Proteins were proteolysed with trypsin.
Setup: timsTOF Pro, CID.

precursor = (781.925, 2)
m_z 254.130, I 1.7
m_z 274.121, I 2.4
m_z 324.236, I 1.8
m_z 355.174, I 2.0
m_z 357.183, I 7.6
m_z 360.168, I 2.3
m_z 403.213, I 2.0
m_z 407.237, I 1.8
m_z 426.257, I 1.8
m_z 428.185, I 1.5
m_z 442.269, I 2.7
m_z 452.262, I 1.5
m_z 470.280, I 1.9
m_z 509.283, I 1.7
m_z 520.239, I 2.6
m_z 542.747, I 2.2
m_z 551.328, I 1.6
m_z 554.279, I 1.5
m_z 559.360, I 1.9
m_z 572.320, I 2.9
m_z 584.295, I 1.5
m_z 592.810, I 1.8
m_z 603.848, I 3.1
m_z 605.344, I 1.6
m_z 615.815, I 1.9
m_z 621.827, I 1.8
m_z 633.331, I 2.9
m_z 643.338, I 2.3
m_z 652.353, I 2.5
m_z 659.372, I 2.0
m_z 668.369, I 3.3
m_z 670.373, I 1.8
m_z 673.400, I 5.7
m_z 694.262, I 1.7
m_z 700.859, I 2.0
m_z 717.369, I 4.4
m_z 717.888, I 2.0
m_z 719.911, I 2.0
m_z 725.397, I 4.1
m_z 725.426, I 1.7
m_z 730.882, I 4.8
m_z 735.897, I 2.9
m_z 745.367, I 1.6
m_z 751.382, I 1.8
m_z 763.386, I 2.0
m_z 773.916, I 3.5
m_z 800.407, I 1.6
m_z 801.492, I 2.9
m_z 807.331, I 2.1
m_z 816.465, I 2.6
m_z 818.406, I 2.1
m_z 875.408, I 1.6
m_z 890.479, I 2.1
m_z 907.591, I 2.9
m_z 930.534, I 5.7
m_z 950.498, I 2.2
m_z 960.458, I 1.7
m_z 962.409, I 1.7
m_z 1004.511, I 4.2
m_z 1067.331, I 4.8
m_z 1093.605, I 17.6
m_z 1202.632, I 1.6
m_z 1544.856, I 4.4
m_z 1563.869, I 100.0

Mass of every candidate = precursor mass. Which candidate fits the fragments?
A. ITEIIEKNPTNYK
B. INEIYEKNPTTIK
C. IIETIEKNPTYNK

Option B, INEIYEKNPTTIK. Matching the b and y ions to the spectrum gives 1 for A, 11 for B and 1 for C.

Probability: 99%
Peak labels: 559.360 y5+ | 673.400 y6+ | 801.492 y7+ | 930.534 y8+ | 1093.605 y9+ | 603.848 y10++ | 668.369 y11++ | 725.397 y12++ | 357.183 b3+ | 633.331 b5+ | 890.479 b7+ | 1004.511 b8+ | 1202.632 b10+ | 659.372 y11-H2O++ | 452.262 b4-H2O+ | 592.810 b10-H2O++ | 643.338 b11-H2O++